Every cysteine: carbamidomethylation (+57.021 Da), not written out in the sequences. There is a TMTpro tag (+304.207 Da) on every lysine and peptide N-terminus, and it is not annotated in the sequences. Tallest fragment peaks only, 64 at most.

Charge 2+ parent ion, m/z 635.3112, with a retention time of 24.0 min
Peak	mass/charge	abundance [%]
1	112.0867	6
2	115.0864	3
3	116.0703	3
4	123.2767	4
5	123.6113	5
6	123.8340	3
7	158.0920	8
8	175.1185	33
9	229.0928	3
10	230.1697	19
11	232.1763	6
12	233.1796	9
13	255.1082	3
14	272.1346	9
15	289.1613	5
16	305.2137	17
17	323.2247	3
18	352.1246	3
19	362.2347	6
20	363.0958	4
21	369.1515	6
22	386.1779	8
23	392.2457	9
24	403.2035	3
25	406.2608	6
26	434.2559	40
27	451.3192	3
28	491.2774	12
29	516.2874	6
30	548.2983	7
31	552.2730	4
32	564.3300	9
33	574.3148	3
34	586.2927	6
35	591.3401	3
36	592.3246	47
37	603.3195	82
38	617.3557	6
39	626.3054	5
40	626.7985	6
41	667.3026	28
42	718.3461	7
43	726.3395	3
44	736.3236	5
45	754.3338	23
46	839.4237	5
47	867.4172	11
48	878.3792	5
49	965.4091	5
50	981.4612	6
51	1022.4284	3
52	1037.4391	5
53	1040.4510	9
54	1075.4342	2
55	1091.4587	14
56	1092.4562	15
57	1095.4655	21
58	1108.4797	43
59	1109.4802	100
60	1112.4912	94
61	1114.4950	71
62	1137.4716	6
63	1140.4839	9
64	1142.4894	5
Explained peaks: [(175.1185, "y1 +R"), (289.1613, "y2 +N"), (403.2035, "y3 +N"), (516.2874, "y4 +L"), (603.3195, "y5 +S"), (718.3461, "y6 +D"), (878.3792, "y7 +C"), (392.2457, "b1 +S"), (552.2730, "b2 +C"), (667.3026, "b3 +D"), (754.3338, "b4 +S"), (867.4172, "b5 +L"), (981.4612, "b6 +N"), (158.0920, "y1-NH3"), (272.1346, "y2-NH3"), (386.1779, "y3-NH3"), (586.2927, "y5-NH3"), (736.3236, "b4-H2O"), (726.3395, "a4"), (839.4237, "a5"), (626.3054, "precursor-H2O 2+"), (626.7985, "precursor-NH3 2+"), (363.0958, "internal-CDS"), (112.0867, "immonium R-NH3"), (305.2137, "whole tag")]
Ranked matches:
- SCDSLNNR (99%)
Modified residues: only the fixed ones | Chemical formula: C43[13C]7H85N15[15N]2O19S | Calculated monoisotopic mass: 1268.6104 Da | Error: -2.0 ppm | Matched intensity: 33% | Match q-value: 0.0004 | Protein: Thrombospondin-1 (THBS1, P07996) | Species: Homo sapiens | Neutral mass: 1268.608 Da

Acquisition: Organism(s): Homo sapiens. Enzymatic digestion was performed using trypsin. Data were collected with HCD fragmentation on Orbitrap Exploris 480.